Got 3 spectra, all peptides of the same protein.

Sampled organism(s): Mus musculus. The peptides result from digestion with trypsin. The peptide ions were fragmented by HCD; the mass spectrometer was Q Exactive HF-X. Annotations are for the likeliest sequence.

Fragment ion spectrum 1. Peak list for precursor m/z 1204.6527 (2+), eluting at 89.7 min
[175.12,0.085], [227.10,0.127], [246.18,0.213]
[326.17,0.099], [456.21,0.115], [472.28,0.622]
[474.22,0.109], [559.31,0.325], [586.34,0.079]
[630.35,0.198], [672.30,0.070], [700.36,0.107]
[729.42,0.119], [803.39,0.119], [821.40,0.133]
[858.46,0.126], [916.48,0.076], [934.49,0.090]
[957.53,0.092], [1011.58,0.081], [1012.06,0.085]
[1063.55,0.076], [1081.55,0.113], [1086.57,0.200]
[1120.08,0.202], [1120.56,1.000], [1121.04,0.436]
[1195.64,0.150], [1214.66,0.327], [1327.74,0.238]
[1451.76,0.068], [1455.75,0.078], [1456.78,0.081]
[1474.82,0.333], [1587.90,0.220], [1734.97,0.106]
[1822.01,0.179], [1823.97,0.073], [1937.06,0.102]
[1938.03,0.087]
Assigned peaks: 227.10 = PE internal, 246.18 = y2, 326.17 = PEV internal, 456.21 = b5-H2O, 472.28 = y4, 474.22 = b5, 559.31 = y5, 630.35 = y6, 729.42 = y7, 803.39 = b8-H2O, 821.40 = b8, 858.46 = y8, 916.48 = b9-H2O, 934.49 = b9, 957.53 = y9, 1063.55 = b10-H2O, 1081.55 = b10, 1086.57 = y10, 1195.64 = precursor-H2O 2+, 1214.66 = y11, 1327.74 = y12, 1474.82 = y13, 1587.90 = y14, 1734.97 = y15, 1822.01 = y16
ID: IASDSLSFLFIKEVEVASPEVK, probability 0.99

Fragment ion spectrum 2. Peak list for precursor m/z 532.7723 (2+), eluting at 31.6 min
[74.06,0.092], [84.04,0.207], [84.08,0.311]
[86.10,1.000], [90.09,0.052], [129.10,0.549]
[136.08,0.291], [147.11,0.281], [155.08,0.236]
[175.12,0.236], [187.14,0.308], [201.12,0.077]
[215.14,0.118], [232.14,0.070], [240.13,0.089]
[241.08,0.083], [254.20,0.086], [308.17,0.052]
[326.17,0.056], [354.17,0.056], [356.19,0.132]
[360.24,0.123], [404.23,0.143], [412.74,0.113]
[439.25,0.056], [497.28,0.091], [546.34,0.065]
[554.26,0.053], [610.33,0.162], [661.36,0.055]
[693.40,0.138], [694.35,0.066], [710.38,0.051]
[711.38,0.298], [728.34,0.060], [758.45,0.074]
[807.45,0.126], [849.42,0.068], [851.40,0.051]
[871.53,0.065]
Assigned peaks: 74.06 = Imm-T, 84.04 = a1, 84.08 = Imm-K-NH3, 86.10 = Imm-L/I, 129.10 = y1-H2O, 136.08 = Imm-Y, 147.11 = y1, 187.14 = IT-CO internal, 215.14 = IT internal, 241.08 = b2, 326.17 = a3, 354.17 = b3, 356.19 = y6 2+, 412.74 = y7 2+, 610.33 = y5, 694.35 = y6-NH3, 711.38 = y6
ID: [Gln->pyro-Glu]-QEITYRGSK, probability 0.99

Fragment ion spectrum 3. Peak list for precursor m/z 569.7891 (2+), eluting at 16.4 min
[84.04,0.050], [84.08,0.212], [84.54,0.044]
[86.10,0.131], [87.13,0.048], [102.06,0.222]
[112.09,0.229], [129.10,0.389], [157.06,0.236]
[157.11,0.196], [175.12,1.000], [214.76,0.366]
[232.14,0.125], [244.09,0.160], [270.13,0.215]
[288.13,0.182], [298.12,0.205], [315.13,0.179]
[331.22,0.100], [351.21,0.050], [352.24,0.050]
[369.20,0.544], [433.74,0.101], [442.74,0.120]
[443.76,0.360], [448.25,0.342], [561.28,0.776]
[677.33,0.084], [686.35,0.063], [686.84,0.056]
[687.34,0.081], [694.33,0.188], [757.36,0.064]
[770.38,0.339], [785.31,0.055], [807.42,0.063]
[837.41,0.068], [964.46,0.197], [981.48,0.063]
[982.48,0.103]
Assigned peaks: 84.04 = Imm-E-H2O, 86.10 = Imm-L/I, 102.06 = Imm-E, 112.09 = Imm-R-NH3, 157.11 = y1-H2O, 175.12 = y1, 232.14 = y2, 244.09 = b3, 315.13 = b4, 369.20 = y3, 448.25 = y8 2+, 561.28 = precursor-NH3 2+, 694.33 = y6-NH3, 770.38 = b8, 807.42 = y7-NH3, 964.46 = b10
ID: GGEALRGEHGR, probability 0.99

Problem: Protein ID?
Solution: LINE-1 type transposase domain-containing protein 1 (L1td1, Q587J6).

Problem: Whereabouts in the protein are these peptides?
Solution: GGEALRGEHGR (147-157), IASDSLSFLFIKEVEVASPEVK (306-327), QEITYRGSK (699-707).

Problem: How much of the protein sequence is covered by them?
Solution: Residue count: 42 covered of 782 total (5%).